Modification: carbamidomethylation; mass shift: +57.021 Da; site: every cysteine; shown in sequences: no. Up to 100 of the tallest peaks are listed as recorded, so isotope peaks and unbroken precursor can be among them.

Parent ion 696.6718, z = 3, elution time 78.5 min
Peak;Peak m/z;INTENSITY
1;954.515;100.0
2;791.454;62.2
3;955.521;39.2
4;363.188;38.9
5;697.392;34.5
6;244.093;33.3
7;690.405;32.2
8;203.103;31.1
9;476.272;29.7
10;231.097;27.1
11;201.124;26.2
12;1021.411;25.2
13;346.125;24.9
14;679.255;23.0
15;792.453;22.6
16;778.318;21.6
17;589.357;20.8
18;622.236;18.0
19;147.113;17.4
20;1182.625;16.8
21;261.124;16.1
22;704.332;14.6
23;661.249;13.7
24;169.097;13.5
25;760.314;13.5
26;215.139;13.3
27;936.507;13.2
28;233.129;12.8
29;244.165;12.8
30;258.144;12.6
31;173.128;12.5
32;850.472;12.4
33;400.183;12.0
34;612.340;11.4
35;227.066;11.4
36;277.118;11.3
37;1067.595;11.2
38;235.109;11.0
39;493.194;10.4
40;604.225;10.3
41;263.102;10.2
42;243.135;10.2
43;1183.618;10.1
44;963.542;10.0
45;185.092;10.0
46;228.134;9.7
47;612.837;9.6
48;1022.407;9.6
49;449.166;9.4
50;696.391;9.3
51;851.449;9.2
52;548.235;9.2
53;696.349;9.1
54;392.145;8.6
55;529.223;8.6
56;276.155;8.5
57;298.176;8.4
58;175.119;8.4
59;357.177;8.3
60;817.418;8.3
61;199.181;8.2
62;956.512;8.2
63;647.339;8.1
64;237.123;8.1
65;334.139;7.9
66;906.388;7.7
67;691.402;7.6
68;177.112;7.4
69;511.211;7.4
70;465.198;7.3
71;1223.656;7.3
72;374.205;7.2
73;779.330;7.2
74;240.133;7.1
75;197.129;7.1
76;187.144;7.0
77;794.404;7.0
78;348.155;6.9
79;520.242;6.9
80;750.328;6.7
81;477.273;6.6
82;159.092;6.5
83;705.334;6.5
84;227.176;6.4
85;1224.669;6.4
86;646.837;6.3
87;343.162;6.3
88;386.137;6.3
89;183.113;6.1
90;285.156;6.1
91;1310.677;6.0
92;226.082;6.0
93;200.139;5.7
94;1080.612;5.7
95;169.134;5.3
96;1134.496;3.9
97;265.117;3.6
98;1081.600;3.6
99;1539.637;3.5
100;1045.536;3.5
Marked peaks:
147.113: y1
173.128: internal LS-CO
183.113: internal LS-H2O
187.144: internal TL-CO
197.129: internal TL-H2O
199.181: internal LL-CO
200.139: internal VQ-CO
201.124: internal LS
203.103: a2
215.139: internal TL
227.176: internal LL
228.134: internal VQ
231.097: b2
235.109: internal DF-CO
237.123: internal YT-CO
244.093: internal QD
258.144: y2-H2O
263.102: internal DF
265.117: internal YT
276.155: y2
277.118: internal FE
285.156: internal GVQ
334.139: internal FEG
343.162: internal VQD
346.125: b3
357.177: internal QDI
363.188: y3
392.145: internal EDF
400.183: internal GVQD
449.166: internal DFEG
465.198: a4
476.272: y4
477.273: y4 M+1
493.194: b4
520.242: internal QDIY
589.357: y5
604.225: b5-H2O
622.236: b5
646.837: y11-H2O²⁺
647.339: y11-NH3²⁺
661.249: b6-H2O
679.255: b6
690.405: y6
750.328: a7
760.314: b7-H2O
778.318: b7
791.454: y7
792.453: y7 M+1
906.388: b8
936.507: y8-H2O
954.515: y8
955.521: y8 M+1
1021.411: b9
1022.407: b9 M+1
1067.595: y9
1134.496: b10
1182.625: y10
1310.677: y11
Best match: TEDFEGVQDIYTTLLSEK
Chance of being right: 99%
Chemical formula: C92H142N20O35
Bonds covered: 16 of 17
Protein: Acid phosphatase (PSYICH_LOCUS10481, A0A9P0D4T7)
Location: 201-218
Precursor neutral mass: 2086.994 Da
Order taken from the database: T1-E2

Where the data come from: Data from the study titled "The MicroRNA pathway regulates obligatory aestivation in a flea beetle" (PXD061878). The sample was taken from Psylliodes chrysocephalus. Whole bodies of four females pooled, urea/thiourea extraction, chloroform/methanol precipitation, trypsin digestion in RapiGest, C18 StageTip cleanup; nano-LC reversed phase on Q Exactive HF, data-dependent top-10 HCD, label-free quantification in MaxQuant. The sample: material: whole body, adult females (pool of 4). Proteins were digested with trypsin. Peptide fragmentation: HCD.